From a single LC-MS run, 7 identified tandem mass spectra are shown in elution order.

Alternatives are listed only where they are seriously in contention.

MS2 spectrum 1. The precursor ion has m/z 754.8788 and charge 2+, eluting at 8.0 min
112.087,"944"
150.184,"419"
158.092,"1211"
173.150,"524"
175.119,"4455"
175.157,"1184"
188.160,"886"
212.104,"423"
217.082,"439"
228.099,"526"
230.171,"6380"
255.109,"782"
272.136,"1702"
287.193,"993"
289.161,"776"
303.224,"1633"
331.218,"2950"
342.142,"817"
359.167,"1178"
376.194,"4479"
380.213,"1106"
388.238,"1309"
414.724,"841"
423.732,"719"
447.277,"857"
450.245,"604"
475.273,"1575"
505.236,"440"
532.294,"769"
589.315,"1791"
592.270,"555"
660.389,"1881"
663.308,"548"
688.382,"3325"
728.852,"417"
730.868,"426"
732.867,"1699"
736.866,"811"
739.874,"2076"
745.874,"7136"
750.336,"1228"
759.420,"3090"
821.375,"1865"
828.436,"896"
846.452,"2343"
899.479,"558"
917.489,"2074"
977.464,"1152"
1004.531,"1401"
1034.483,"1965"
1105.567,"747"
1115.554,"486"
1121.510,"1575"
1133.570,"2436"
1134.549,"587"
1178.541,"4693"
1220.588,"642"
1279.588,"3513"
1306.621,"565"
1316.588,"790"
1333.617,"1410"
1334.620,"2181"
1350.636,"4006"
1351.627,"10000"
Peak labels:
- 112.09: imm(R-NH3)
- 158.09: y1-NH3
- 175.12: y1
- 217.08: internal SE
- 230.17: tag ion
- 272.14: y2-NH3
- 289.16: y2
- 303.22: a1
- 331.22: b1
- 359.17: y3-NH3
- 376.19: y3
- 388.24: b2
- 447.28: a3
- 475.27: b3
- 505.24: y4
- 532.29: b4
- 589.32: b5
- 592.27: y5
- 660.39: a6
- 663.31: y6
- 688.38: b6
- 745.87: precursor-H2O^2
- 750.34: y7
- 759.42: b7
- 821.38: y8
- 828.44: b8-H2O
- 846.45: b8
- 899.48: b9-H2O
- 917.49: b9
- 977.46: y10
- 1004.53: b10
- 1034.48: y11
- 1105.57: a11
- 1115.55: b11-H2O
- 1121.51: y12
- 1133.57: b11
- 1178.54: y13
- 1220.59: b12
Assignment: (+229.16)-TGSGGVASASESNR (99%)
Molecular formula: C56[13C]4H102N19[15N]O25

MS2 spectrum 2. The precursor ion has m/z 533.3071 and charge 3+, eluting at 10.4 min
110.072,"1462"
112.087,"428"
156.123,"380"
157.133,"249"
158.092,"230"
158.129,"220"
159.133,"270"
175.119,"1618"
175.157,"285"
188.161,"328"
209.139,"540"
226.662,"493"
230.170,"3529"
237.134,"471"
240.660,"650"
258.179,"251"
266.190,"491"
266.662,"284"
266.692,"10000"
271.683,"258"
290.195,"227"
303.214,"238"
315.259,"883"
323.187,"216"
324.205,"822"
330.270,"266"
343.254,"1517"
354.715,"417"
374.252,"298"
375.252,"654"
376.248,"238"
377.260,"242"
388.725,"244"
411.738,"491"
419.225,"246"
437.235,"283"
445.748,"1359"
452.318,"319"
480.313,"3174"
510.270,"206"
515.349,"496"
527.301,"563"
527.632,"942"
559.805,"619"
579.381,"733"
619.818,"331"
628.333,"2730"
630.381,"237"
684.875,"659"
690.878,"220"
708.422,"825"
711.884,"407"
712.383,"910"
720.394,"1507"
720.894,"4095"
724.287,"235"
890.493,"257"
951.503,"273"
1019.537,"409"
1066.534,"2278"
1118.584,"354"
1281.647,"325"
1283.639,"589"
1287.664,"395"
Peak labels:
- 110.07: imm(H)
- 112.09: imm(R-NH3)
- 158.09: y1-NH3
- 175.12: y1
- 209.14: internal HV-CO
- 230.17: tag ion
- 237.13: internal HV
- 240.66: b2^2
- 258.18: y2-NH3^2
- 266.69: y2^2
- 290.20: b3^2
- 315.26: a1
- 324.21: y3^2
- 343.25: b1
- 354.72: b4^2
- 388.73: y4^2
- 411.74: b5^2
- 419.23: y8^3
- 437.24: y5-NH3^2
- 445.75: y5^2
- 452.32: a2
- 480.31: b2
- 510.27: y6^2
- 515.35: y2-NH3
- 527.30: precursor-H2O^3
- 527.63: precursor-NH3^3
- 559.81: y7^2
- 579.38: b3
- 619.82: y8-NH3^2
- 628.33: y8^2
- 630.38: y3-NH3
- 708.42: b4
- 890.49: y5
- 951.50: b6
- 1019.54: y6
- 1066.53: b7
Assignment: (+229.16)-LHVENEDK(+229.16)R (99%)
Molecular formula: C63[13C]8H118N18[15N]2O21

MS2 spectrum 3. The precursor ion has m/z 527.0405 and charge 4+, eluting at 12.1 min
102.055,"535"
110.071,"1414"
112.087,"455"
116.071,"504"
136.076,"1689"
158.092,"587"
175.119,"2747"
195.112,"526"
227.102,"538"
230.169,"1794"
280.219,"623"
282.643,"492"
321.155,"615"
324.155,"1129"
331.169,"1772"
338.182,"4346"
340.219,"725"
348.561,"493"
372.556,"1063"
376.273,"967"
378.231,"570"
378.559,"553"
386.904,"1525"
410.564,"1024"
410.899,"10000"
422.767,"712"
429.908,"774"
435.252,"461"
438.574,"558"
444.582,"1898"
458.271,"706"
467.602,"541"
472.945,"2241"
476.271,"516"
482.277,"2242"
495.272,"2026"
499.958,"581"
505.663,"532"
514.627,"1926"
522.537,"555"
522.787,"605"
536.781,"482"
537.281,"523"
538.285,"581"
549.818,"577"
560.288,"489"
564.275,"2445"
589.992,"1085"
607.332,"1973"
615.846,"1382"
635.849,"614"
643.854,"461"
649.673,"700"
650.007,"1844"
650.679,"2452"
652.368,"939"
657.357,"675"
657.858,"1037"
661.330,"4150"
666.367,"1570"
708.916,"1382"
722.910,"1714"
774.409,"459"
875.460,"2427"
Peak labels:
- 102.06: imm(E)
- 112.09: imm(R-NH3)
- 136.08: imm(Y)
- 158.09: y1-NH3
- 175.12: y1
- 195.11: internal PP
- 227.10: internal PE
- 230.17: tag ion
- 282.64: y4^2
- 321.16: y2-NH3
- 324.16: internal PPE
- 331.17: y5^2
- 338.18: y2
- 372.56: b6^3
- 410.90: b7^3
- 422.77: b4^2
- 444.58: b8^3
- 482.28: b9^3
- 514.63: b10^3
- 522.54: precursor-H2O^4
- 522.79: precursor-NH3^4
- 549.82: b6-NH3^2
- 564.28: y4
- 589.99: b12^3
- 607.33: b7-NH3^2
- 615.85: b7^2
- 657.36: b8-H2O^2
- 657.86: b8-NH3^2
- 661.33: y5
- 666.37: b8^2
- 722.91: b9^2
- 774.41: y6
- 875.46: y7
Assignment: (+229.16)-K(+229.16)AGERDDTIPPEYR (99%)
Molecular formula: C86[13C]8H151N23[15N]2O29

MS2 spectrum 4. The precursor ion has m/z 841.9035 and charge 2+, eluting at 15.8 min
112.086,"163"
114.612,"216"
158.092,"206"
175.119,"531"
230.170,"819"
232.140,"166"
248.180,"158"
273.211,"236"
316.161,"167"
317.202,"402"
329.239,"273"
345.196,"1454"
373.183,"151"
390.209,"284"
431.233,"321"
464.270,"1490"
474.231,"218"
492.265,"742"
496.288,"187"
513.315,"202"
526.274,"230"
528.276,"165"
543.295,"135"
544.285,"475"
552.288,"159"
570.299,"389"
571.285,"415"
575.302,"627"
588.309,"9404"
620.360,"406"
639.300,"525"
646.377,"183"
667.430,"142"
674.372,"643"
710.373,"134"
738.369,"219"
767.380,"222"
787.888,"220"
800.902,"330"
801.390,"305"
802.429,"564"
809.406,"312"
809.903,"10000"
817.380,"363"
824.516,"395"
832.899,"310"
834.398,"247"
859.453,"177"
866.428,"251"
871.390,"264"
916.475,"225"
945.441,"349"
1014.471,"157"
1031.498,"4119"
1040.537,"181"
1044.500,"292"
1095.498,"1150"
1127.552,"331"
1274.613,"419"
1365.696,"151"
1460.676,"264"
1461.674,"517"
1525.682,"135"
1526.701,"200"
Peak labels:
- 112.09: imm(R-NH3)
- 158.09: y1-NH3
- 175.12: y1
- 230.17: tag ion
- 232.14: y2
- 316.16: y3-NH3
- 317.20: a1
- 345.20: b1
- 373.18: y4-NH3
- 390.21: y4
- 464.27: a2
- 474.23: y5-NH3
- 492.27: b2
- 570.30: y6-H2O
- 571.29: y6-NH3
- 575.30: b3-CH4SO
- 588.31: y6
- 639.30: b3
- 674.37: b4-CH4SO
- 710.37: a4
- 738.37: b4
- 802.43: b5-CH4SO
- 809.90: precursor-CH4SO^2
- 817.38: y9
- 832.90: precursor-H2O^2
- 859.45: b6-CH4SO
- 866.43: b5
- 916.48: b7-CH4SO
- 945.44: y10
- 1031.50: b8-CH4SO
- 1044.50: y11
- 1095.50: b8
- 1274.61: y13-CH4SO
Assignment: (+229.16)-DFM(+15.99)VQGGDPTGTGR (99%)
Molecular formula: C67[13C]4H112N19[15N]O25S

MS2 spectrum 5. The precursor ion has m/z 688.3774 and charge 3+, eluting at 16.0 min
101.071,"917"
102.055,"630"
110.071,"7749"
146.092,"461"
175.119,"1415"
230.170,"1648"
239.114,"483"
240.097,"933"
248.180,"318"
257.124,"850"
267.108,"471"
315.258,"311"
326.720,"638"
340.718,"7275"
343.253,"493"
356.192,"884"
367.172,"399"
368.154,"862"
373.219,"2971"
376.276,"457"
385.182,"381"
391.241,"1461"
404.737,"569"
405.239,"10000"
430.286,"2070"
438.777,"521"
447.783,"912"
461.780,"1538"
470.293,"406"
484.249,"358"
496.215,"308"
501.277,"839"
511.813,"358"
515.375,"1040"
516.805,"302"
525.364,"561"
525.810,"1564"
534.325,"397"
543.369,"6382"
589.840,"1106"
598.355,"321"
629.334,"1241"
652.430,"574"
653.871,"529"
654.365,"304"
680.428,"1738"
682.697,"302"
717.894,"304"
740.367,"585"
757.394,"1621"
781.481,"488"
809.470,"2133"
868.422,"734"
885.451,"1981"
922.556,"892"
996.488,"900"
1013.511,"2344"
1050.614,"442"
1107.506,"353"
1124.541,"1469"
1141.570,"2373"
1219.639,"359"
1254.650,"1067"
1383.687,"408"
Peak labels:
- 101.07: imm(Q)
- 102.06: imm(E)
- 110.07: imm(H)
- 175.12: y1
- 230.17: tag ion
- 239.11: internal HE-CO
- 257.12: internal QQ
- 267.11: internal HE
- 315.26: a1
- 340.72: b4^2
- 343.25: b1
- 356.19: y3-NH3
- 373.22: y3
- 385.18: internal QQQ
- 405.24: b5^2
- 430.29: b2
- 461.78: b6^2
- 484.25: y4-NH3
- 501.28: y4
- 515.38: a3
- 516.81: b7-H2O^2
- 525.36: b3-H2O
- 525.81: b7^2
- 543.37: b3
- 589.84: b8^2
- 629.33: y5
- 652.43: a4
- 653.87: b9^2
- 680.43: b4
- 682.70: precursor-NH3^3
- 717.89: b10^2
- 740.37: y6-NH3
- 757.39: y6
- 781.48: a5
- 809.47: b5
- 868.42: y7-NH3
- 885.45: y7
- 922.56: b6
- 996.49: y8-NH3
- 1013.51: y8
- 1050.61: b7
- 1124.54: y9-NH3
- 1141.57: y9
- 1254.65: y10
- 1383.69: y11
Assignment: (+229.16)-LSIHEIQQQQQQPTR (99%)
Molecular formula: C85[13C]4H148N27[15N]O28

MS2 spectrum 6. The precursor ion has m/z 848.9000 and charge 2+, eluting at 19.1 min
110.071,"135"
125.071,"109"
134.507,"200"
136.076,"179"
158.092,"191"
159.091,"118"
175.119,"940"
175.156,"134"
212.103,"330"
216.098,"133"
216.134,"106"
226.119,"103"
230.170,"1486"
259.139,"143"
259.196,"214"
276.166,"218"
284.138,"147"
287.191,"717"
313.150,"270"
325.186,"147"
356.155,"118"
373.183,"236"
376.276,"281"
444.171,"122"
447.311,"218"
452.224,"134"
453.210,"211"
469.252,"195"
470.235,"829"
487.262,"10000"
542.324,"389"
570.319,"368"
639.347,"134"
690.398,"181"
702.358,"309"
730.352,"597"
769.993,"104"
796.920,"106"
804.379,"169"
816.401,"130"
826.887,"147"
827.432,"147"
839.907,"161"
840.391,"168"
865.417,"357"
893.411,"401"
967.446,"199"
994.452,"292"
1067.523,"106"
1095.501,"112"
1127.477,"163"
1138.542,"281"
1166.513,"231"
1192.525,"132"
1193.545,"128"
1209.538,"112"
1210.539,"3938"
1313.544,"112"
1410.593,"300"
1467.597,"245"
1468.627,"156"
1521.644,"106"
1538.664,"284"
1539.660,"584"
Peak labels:
- 136.08: imm(Y)
- 158.09: y1-NH3
- 159.09: imm(W)
- 175.12: y1
- 212.10: internal PN
- 216.10: internal NT
- 230.17: tag ion
- 259.14: y2-NH3
- 259.20: a1
- 276.17: y2
- 284.14: internal PW
- 287.19: b1
- 313.15: internal PNT
- 373.18: y3-NH3
- 444.17: internal PWC(+57.02)
- 469.25: y4-H2O
- 470.24: y4-NH3
- 487.26: y4
- 542.32: a3
- 570.32: b3
- 702.36: a4
- 730.35: b4
- 804.38: y7
- 839.91: precursor-H2O^2
- 840.39: precursor-NH3^2
- 865.42: a5
- 893.41: b5
- 967.45: y8
- 994.45: b6
- 1095.50: b7
- 1127.48: y9
- 1192.53: b8-H2O
- 1210.54: b8
- 1313.54: y10
- 1410.59: y11
Assignment: (+229.16)-GPWC(+57.02)YTTDPNTR (99%)
Molecular formula: C71[13C]4H110N19[15N]O23S

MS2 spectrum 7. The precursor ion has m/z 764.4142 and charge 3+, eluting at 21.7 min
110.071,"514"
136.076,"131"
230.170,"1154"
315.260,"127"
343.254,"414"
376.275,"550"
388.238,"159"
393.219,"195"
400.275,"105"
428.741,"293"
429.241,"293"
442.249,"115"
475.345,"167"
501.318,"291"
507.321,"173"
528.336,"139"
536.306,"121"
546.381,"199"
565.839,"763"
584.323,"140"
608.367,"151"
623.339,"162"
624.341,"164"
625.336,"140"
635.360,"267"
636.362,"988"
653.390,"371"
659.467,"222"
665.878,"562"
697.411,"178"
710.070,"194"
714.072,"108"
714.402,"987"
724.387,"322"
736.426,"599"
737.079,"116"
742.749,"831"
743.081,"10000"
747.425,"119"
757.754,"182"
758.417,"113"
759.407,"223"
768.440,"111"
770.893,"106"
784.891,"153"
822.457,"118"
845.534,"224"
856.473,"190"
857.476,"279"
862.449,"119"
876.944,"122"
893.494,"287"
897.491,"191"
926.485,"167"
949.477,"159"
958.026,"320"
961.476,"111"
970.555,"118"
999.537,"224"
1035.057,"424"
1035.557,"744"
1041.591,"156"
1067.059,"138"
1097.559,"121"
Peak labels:
- 230.17: tag ion
- 376.28: y1
- 442.25: b2-CH4SO
- 475.35: y2
- 501.32: y7^2
- 546.38: y3
- 565.84: y8^2
- 584.32: b4-CH4SO
- 659.47: y4
- 665.88: y10^2
- 697.41: b5-CH4SO
- 743.08: precursor-CH4SO^3
- 758.42: precursor-H2O^3
- 768.44: b6-CH4SO
- 822.46: y13^2
- 845.53: y6
- 893.49: y15^2
- 897.49: b7-CH4SO
- 949.48: b16-H2O^2
- 958.03: y16^2
- 961.48: b7
- 1097.56: b9-CH4SO
Assignment: (+229.16)-M(+15.99)EAAIAEAEERGELAVK(+229.16) (90%)
Molecular formula: C92[13C]8H169N23[15N]2O33S

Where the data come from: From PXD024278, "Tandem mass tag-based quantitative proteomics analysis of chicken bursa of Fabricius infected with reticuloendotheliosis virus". The sample was prepared from Gallus gallus. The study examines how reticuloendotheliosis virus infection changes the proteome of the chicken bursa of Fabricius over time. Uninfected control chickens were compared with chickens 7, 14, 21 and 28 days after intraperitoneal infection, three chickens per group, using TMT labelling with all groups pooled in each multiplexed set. Experimental condition: strain: specific-pathogen-free chicken; material: bursa of Fabricius; fraction: 5. Proteolysis: trypsin. Precursors were fragmented using HCD; instrument: Q Exactive Plus.